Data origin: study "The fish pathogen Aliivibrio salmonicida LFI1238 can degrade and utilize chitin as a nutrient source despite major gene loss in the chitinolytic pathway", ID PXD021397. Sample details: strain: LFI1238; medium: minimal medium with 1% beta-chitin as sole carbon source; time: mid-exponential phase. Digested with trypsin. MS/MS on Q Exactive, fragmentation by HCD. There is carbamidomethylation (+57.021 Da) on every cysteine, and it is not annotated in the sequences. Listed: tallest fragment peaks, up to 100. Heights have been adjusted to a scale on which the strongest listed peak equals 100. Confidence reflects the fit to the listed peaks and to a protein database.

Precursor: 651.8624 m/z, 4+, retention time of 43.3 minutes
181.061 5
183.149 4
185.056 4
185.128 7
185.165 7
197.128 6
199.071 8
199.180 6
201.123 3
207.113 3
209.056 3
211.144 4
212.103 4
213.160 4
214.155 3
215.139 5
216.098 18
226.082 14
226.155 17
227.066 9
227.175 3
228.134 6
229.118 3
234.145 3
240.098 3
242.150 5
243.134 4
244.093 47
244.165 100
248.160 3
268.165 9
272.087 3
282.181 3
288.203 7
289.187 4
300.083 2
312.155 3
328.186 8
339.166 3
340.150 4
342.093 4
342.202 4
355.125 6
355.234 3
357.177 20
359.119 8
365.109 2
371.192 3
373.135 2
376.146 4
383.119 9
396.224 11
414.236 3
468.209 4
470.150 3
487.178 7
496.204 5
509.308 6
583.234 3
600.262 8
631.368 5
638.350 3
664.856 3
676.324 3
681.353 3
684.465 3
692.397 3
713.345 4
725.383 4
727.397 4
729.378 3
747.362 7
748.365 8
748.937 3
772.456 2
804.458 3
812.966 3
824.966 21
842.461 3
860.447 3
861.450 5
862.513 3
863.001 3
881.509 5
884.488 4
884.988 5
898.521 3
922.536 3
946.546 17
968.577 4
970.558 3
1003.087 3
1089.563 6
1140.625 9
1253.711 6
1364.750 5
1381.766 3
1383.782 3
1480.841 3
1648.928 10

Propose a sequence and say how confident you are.
- NEDQLLPAVQLGDKLKLEQLDPK (very strong, 99%)

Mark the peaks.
{"internal LP-CO": 183.149, "internal LL-CO": 199.180, "internal LD-CO": 201.123, "internal LP": 211.144, "internal QL-CO": 214.155, "internal LE-CO": 215.139, "a2": 216.098, "b2-H2O": 226.082, "y2-H2O": 226.155, "b2-NH3": 227.066, "internal LL": 227.175, "internal VQ": 228.134, "internal LD": 229.118, "internal QL": 242.150, "internal LE": 243.134, "b2": 244.093, "y2": 244.165, "internal PAV": 268.165, "internal LPA": 282.181, "b3-NH3": 342.093, "internal EDQ-H2O": 355.125, "internal QLL": 355.234, "internal DQL": 357.177, "b3": 359.119, "internal LEQ": 371.192, "internal EDQ": 373.135, "internal PAVQ": 396.224, "internal LGDK": 414.236, "b4-NH3": 470.150, "b4": 487.178, "internal PAVQL": 509.308, "b5-NH3": 583.234, "b5": 600.262, "y17+++": 631.368, "y12++": 692.397, "b6": 713.345, "y6": 729.378, "y13++": 748.937, "y14-NH3++": 804.458, "y14++": 812.966, "y7": 842.461, "y17++": 946.546, "y8": 970.558, "y18++": 1003.087, "y12": 1383.782}

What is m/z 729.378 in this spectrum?
The signal at m/z 729.378 corresponds to y6, namely the last 6 residues (EQLDPK), charge 1+.